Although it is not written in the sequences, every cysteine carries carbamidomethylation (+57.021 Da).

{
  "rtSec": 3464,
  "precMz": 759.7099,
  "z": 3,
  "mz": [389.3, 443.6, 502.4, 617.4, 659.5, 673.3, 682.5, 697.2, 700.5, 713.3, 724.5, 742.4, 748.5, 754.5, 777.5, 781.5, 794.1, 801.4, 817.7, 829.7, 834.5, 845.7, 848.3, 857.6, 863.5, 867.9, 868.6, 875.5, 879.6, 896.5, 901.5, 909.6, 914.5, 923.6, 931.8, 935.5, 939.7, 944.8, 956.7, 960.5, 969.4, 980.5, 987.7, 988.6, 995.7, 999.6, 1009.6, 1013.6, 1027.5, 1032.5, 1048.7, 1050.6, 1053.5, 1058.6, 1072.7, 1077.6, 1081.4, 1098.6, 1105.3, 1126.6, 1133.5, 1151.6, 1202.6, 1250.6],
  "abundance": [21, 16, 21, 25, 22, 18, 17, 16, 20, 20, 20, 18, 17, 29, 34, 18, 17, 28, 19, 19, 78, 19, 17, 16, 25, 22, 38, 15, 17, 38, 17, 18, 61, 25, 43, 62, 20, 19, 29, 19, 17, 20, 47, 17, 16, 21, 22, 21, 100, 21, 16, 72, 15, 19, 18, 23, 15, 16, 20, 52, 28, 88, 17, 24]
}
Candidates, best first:
1) SAQFEHTLLVTDTGCDILTR (0.99)
Calculated monoisotopic mass: 2276.1107 Da | Precursor mass error: -1.2 ppm | Explained intensity: 46% | Bond coverage: 12 of 19 | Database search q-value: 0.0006 | Protein: Methionine aminopeptidase (METAP1, A0A6J0UKE7) | Taxon: Pogona vitticeps | Observed mass: 2276.108 Da
Explained peaks:
- 389.3: y3
- 502.4: y4
- 617.4: y5
- 682.5: y12^2+
- 700.5: b6
- 777.5: y6
- 801.4: b7
- 834.5: y7
- 879.6: b16-18^2+
- 896.5: b8-18
- 914.5: b8
- 935.5: y8
- 999.6: a9
- 1027.5: b9
- 1032.5: y9-18
- 1050.6: y9
- 1126.6: b10
- 1151.6: y10
- 1250.6: y11

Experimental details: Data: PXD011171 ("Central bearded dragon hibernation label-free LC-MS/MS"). Sample organism: Pogona vitticeps. The digesting enzyme was trypsin. The peptides were measured on Orbitrap Fusion Lumos. The fragment scans are low resolution (about ±0.5 m/z).